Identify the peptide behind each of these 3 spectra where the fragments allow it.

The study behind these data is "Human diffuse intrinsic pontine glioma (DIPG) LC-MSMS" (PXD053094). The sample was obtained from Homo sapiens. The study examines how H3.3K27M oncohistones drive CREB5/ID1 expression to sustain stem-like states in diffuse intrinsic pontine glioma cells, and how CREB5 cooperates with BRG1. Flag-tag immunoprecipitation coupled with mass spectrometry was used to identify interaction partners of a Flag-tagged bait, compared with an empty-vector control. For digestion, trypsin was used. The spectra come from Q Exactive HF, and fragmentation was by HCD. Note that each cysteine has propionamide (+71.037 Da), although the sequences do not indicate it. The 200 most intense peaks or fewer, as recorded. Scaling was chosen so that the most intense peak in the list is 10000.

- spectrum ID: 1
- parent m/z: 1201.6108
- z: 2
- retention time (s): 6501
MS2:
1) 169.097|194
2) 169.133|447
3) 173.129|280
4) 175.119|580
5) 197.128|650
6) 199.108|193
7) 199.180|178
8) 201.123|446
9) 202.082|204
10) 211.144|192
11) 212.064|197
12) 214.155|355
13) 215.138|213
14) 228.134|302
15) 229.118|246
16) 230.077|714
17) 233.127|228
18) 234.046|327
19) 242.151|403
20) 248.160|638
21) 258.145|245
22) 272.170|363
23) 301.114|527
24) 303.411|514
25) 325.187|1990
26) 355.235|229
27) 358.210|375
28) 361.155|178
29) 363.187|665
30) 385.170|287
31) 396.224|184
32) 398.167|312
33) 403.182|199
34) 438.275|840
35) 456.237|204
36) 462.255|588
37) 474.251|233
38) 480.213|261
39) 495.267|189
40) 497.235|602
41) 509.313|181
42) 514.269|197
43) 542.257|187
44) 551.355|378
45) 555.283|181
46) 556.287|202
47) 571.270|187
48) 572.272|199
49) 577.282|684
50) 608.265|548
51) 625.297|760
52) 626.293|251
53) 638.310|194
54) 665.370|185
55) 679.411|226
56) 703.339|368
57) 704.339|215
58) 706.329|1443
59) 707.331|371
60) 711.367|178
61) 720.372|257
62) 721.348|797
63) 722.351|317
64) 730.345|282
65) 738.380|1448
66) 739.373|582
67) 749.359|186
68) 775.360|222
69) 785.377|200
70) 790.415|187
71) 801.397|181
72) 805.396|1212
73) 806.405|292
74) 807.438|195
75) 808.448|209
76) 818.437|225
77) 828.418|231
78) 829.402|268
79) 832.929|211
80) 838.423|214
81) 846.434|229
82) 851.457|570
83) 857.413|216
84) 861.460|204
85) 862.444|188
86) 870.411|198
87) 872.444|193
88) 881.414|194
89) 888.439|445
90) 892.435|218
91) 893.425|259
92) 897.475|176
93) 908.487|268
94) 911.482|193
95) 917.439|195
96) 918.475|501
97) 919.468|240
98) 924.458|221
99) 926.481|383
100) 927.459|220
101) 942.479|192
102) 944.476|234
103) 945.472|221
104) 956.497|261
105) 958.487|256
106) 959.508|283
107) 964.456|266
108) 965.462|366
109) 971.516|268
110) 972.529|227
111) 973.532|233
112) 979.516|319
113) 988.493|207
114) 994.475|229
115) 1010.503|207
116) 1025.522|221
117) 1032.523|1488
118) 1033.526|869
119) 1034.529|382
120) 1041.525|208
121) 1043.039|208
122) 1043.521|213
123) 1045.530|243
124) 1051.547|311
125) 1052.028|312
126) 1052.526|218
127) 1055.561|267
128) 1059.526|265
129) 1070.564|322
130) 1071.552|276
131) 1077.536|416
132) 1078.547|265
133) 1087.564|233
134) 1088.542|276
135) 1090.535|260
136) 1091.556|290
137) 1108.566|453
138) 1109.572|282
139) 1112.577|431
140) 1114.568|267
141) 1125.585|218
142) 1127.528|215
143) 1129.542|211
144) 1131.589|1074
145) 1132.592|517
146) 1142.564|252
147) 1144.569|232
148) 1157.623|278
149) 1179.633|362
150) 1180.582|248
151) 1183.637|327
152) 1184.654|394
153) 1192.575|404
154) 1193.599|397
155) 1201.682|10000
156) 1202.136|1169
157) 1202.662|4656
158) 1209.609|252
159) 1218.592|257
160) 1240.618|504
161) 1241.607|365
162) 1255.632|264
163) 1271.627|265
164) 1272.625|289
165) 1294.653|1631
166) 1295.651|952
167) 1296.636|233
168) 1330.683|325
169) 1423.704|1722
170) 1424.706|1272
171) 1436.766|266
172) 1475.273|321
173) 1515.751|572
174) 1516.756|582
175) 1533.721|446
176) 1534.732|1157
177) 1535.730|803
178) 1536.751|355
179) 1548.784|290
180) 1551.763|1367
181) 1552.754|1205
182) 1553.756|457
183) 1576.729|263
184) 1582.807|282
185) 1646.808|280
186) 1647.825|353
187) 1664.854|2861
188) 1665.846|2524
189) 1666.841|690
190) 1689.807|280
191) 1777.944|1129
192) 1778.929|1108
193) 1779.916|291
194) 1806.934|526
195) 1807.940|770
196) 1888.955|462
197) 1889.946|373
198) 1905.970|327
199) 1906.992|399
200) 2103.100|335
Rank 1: NN[Deamidated]APVQILQEYVNLVEDVDTK (tentative, 50%); N[Deamidated]NAPVQILQEYVNLVEDVDTK (tentative, 45%)
The site of the modification is ambiguous.
Protein: Spermatogenesis-defective protein 39 homolog (VIPAS39, Q9H9C1)
What each peak is, taking the likeliest candidate:
y2	248.160
y3	363.187
y4	462.255
y5	577.282
y6	706.329
y7	805.396
y8	918.475
y9	1032.523
y10	1131.589
y11	1294.653
y12	1423.704
y13	1551.763
y14	1664.854
y14(2+)	832.929
y15	1777.944
y16	1905.970
y18(2+)	1051.547
b2	230.077
b3	301.114
b4	398.167
b5	497.235
b6	625.297
b7	738.380
b8	851.457
b9	979.516
b10	1108.566
b11	1271.627
y10-NH3	1114.568
y12-H2O(2+)	703.339
y13-NH3	1534.732
y14-H2O	1646.808
y14-NH3	1647.825
y16-NH3	1888.955
y16-H2O(2+)	944.476
y18-NH3(2+)	1043.039
b2-H2O	212.064
b5-NH3	480.213
b6-NH3	608.265
b7-H2O	720.372
b7-NH3	721.348
b16-H2O	1807.940
a2	202.082
AP internal	169.097
PV-CO internal	169.133
PV internal	197.128
VE-CO internal	201.123
QI-CO internal	214.155
VQ internal	228.134
VE internal	229.118
QI internal	242.151
PVQ internal	325.187
QIL internal	355.235
APVQ internal	396.224
PVQI internal	438.275
PVQIL internal	551.355
PVQILQ internal	679.411
y6+i	707.331
b7-NH3+i	722.351
y7+i	806.405
y9+i	1033.526
y9+2i	1034.529
b10+i	1109.572
y10+i	1132.592
b11+i	1272.625
y11+i	1295.651
y12+i	1424.706
y13-NH3+i	1535.730
y13+i	1552.754
y13+2i	1553.756
y14+i	1665.846
y14+2i	1666.841
y16-NH3+i	1889.946

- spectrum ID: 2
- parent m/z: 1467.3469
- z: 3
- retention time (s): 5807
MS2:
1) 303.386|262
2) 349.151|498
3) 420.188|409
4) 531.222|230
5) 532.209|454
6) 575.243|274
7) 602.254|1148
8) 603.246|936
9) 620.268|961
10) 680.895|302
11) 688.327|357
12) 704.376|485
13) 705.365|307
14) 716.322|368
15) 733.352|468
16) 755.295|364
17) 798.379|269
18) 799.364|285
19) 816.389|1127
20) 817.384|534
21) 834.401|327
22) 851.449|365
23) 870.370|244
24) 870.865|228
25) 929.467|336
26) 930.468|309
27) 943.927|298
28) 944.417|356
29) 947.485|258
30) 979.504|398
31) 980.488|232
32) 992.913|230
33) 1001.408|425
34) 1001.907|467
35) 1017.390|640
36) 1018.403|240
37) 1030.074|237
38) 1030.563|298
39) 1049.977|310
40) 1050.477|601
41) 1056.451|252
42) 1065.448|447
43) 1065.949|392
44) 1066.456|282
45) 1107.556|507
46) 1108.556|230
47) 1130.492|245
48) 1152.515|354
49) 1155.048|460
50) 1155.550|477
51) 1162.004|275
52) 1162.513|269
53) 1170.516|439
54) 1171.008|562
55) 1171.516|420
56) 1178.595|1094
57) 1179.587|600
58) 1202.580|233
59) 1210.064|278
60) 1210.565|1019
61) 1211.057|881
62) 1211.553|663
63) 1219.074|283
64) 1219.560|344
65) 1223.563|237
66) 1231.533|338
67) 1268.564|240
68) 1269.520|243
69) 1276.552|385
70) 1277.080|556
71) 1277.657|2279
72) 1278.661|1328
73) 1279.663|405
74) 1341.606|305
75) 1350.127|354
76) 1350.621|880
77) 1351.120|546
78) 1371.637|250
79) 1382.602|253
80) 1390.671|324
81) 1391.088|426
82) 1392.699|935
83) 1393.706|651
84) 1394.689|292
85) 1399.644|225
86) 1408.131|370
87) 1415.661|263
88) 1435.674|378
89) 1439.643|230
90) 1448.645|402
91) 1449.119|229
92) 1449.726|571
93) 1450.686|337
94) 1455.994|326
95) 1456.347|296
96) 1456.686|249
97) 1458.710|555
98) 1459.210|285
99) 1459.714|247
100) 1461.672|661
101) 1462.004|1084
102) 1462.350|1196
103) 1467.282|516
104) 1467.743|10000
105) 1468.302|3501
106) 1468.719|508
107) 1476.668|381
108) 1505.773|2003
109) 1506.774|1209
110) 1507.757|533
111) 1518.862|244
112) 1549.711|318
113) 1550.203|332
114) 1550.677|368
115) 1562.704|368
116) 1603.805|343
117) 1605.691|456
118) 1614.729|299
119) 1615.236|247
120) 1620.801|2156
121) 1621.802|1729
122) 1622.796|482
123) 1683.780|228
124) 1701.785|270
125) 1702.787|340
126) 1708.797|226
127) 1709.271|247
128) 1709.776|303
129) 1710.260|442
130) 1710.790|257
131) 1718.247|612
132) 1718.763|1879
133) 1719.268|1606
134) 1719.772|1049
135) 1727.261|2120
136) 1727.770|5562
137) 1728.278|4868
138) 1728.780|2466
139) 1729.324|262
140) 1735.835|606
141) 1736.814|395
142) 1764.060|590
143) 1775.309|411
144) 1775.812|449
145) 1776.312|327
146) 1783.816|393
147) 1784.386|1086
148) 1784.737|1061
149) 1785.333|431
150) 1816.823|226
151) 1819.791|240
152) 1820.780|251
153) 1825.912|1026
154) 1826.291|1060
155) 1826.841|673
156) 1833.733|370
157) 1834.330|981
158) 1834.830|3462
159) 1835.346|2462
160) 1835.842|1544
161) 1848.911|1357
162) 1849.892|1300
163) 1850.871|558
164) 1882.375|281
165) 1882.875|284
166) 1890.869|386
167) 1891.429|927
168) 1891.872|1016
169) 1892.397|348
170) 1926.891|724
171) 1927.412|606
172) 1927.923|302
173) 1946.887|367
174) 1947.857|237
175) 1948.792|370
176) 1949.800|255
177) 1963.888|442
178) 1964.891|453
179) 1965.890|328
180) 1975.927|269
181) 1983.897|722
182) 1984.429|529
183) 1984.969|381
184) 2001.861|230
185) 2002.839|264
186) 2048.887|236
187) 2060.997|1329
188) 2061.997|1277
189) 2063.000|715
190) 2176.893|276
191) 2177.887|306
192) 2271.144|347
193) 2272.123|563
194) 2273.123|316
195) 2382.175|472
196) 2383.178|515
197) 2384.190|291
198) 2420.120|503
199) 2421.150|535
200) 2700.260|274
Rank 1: EAAYNAITLPEEFHDFDQPLPDLDDIDVAQQFSLNQSR + a potassium ion in place of a proton (+37.956 Da) (site open) (good, 90%)
Protein: Double-strand-break repair protein rad21 homolog (RAD21, O60216)
What each peak is:
y6	704.376
y7	851.449
y8	979.504
y9	1107.556
y10	1178.595
y11	1277.657
y12	1392.699
y13	1505.773
y14	1620.801
y15	1735.835
y16	1848.911
y18	2060.997
y20	2271.144
y23(2+)	1350.127
y26(2+)	1549.711
y29(2+)	1727.261
y30(2+)	1783.816
y31(2+)	1834.330
y32(2+)	1890.869
b6	620.268
b7	733.352
b8	834.401
b9	947.485
b15	1701.785
b17	2001.861
b17(2+)	1001.408
b18(2+)	1065.448
b20(2+)	1170.516
b22(2+)	1276.552
b31(2+)	1775.309
y12-NH3(2+)	688.327
y14-NH3	1603.805
y17-NH3	1946.887
y21-NH3	2382.175
y23-NH3(2+)	1341.606
y27-NH3(2+)	1605.691
y29-H2O(2+)	1718.247
y29-NH3(2+)	1718.763
y32-NH3(2+)	1882.375
b5-H2O	531.222
b5-NH3	532.209
b6-H2O	602.254
b6-NH3	603.246
b7-NH3	716.322
b8-H2O	816.389
b9-H2O	929.467
b15-H2O	1683.780
b17-NH3(2+)	992.913
b18-H2O(2+)	1056.451
b20-NH3(2+)	1162.004
prec-NH3(3+)	1461.672
AYN internal	349.151
AAYN internal	420.188
b9-H2O+i	930.468
b17(2+)+i	1001.907
b18(2+)+i	1065.949
b18(2+)+2i	1066.456
y9+i	1108.556
b20-NH3(2+)+i	1162.513
b20(2+)+i	1171.008
b20(2+)+2i	1171.516
y11+i	1278.661
y11+2i	1279.663
y23(2+)+i	1350.621
y23(2+)+2i	1351.120
y12+i	1393.706
prec-NH3(3+)+i	1462.004
prec-NH3(3+)+2i	1462.350
y13+i	1506.774
y26(2+)+i	1550.203
y14+i	1621.802
y14+2i	1622.796
b15+i	1702.787
y29-NH3(2+)+i	1719.268
y29-NH3(2+)+2i	1719.772
y29(2+)+i	1727.770
y29(2+)+2i	1728.278
y29(2+)+3i	1728.780
b31(2+)+i	1775.812
b31(2+)+2i	1776.312
y31(2+)+i	1834.830
y31(2+)+2i	1835.346
y31(2+)+3i	1835.842
y32-NH3(2+)+i	1882.875
y18+i	2061.997
y18+2i	2063.000
y21-NH3+i	2383.178
y21-NH3+2i	2384.190

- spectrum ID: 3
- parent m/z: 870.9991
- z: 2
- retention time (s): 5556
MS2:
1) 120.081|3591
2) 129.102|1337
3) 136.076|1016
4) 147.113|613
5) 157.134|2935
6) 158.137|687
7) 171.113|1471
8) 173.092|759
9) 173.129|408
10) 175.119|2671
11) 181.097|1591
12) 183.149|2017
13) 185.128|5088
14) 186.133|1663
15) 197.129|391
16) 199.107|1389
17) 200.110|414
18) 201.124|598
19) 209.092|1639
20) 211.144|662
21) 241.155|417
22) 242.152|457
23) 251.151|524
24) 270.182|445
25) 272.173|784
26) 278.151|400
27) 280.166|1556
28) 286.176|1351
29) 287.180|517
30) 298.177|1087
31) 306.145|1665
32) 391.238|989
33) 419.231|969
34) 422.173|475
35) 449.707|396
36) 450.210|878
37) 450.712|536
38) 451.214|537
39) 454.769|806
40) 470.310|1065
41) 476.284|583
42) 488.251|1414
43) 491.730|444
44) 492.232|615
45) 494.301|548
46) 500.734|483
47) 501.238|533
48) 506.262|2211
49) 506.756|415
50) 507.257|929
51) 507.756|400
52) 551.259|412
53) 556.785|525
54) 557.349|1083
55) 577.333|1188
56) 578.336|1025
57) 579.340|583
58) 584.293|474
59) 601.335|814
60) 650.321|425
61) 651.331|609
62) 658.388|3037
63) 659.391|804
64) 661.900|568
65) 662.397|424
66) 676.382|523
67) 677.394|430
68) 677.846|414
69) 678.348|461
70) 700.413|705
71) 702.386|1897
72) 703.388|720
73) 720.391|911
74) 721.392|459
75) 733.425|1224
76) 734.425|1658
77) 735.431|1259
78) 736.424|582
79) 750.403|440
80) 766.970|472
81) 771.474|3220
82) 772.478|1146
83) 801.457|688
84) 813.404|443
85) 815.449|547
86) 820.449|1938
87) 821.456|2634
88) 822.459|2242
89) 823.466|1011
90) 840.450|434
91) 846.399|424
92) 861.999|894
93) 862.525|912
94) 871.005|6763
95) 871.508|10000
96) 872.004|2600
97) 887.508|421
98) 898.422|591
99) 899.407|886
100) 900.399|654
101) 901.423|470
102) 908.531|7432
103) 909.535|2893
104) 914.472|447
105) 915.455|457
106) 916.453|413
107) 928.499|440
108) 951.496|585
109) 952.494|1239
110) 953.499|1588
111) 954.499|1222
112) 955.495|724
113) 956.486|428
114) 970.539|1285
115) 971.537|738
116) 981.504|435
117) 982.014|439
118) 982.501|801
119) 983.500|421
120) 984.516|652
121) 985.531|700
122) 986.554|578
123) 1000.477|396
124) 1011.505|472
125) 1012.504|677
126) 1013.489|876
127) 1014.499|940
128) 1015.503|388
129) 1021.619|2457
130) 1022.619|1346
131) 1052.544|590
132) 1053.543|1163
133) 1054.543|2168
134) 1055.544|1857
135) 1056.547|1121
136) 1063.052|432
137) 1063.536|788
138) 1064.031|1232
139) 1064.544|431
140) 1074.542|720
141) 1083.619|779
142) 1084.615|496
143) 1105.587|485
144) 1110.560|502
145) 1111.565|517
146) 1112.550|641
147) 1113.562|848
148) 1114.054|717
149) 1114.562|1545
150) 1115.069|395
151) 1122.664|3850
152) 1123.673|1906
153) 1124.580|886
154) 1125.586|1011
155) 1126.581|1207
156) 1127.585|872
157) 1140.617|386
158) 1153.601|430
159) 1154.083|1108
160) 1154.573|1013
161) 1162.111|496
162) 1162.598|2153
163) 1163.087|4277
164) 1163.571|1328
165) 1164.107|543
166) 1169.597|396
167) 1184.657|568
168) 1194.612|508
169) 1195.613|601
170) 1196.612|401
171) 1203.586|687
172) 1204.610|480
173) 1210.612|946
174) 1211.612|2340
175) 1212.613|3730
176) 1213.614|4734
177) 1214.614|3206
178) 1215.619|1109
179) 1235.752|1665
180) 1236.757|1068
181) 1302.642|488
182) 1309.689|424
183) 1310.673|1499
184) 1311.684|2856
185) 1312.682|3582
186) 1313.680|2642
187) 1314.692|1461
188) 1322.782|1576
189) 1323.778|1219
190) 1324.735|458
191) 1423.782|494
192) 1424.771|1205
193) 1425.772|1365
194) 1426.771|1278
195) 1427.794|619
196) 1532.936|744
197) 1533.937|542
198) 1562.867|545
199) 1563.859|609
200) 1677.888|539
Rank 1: [Glu->pyro-Glu]-EPPLSLTIHLTSPVVR (tentative, 40%)
What each peak is:
y1	175.119
y4	470.310
y5	557.349
y6	658.388
y7	771.474
y8	908.531
y8(2+)	454.769
y9	1021.619
y10	1122.664
y11	1235.752
y12	1322.782
y12(2+)	661.900
y14	1532.936
y14(2+)	766.970
b2	209.092
b3	306.145
b4	419.231
b5	506.262
b7	720.391
b9	970.539
b10	1083.619
b11	1184.657
b14(2+)	734.425
b5-H2O	488.251
b6-H2O	601.335
b7-H2O	702.386
a2	181.097
a3	278.151
prec-H2O(2+)	861.999
prec(2+)	871.005
PLS-H2O internal	280.166
PLS internal	298.177
y6+i	659.391
y12(2+)+i	662.397
b7-H2O+i	703.388
b7+i	721.392
y7+i	772.478
prec(2+)+i	871.508
prec(2+)+2i	872.004
y8+i	909.535
b9+i	971.537
y9+i	1022.619
b10+i	1084.615
y10+i	1123.673
y11+i	1236.757
y12+i	1323.778
y14+i	1533.937